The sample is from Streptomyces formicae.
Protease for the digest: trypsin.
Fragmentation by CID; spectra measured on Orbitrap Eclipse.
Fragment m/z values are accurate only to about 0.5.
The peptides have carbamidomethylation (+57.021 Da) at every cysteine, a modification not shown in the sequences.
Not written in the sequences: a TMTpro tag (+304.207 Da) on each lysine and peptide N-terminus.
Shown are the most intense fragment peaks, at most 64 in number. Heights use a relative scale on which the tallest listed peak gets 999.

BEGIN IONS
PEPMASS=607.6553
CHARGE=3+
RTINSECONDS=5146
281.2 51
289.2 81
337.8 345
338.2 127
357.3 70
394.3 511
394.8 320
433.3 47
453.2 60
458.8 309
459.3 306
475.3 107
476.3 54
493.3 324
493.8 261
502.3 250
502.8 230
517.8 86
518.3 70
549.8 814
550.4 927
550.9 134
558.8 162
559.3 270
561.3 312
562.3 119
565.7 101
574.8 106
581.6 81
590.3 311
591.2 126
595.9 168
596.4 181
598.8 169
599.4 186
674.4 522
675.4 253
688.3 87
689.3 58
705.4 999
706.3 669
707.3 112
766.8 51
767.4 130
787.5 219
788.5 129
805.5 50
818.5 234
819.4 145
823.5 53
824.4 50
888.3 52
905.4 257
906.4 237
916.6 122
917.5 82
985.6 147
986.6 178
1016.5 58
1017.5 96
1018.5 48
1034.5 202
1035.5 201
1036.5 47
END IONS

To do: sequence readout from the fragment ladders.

Precursor: m/z 607.6553; charge: 3+; neutral mass: 1819.944 Da.

Here is the y series, read from the C-terminus and starting from water plus a proton (19.018):
y2 289.2: +270.2 = a gap, perhaps N + R
y3 475.3: +186.1 = W
y4 590.3: +115.0 = D
y5 705.4: +115.1 = D
y6 818.5: +113.1 = L/I
y7 905.4: +86.9 = S
y8 1034.5: +129.1 = E
Mass difference, last y ion to MH+: 786.5 = a gap of unknown composition

b ladder from the N-terminus, baseline proton = 1.007:
b1 433.3: +432.3 = Q with the terminal +304.21
b2 561.3: +128.0 = Q
b3 674.4: +113.1 = L/I
b4 787.5: +113.1 = L/I
b5 916.6: +129.1 = E

These steps get as far as QQLLESLDDW{270.2}, leaving the gaps open. L is written for L/I.

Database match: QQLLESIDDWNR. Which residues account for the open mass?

270.2 = NR (calculated 270.144)
Peptide mass: 1819.939 Da (calculated).

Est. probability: 0.99
Fragment assignments: 289.2 y2; 475.3 y3; 590.3 y4; 705.4 y5; 818.5 y6; 905.4 y7; 453.2 y7++; 1034.5 y8; 517.8 y8++; 574.8 y9++; 433.3 b1; 561.3 b2; 281.2 b2++; 674.4 b3; 337.8 b3++; 787.5 b4; 394.3 b4++; 916.6 b5; 502.3 b6++; 559.3 b7++; 766.8 b10++; 688.3 y5-NH3; 888.3 y7-NH3; 1016.5 y8-H2O; 1017.5 y8-NH3; 985.6 b6-H2O; 493.3 b6-H2O++; 549.8 b7-H2O++; 562.3 b2 13C; 591.2 y4 13C; 675.4 b3 13C; 788.5 b4 13C; 819.4 y6 13C; 917.5 b5 13C; 1018.5 y8-NH3 13C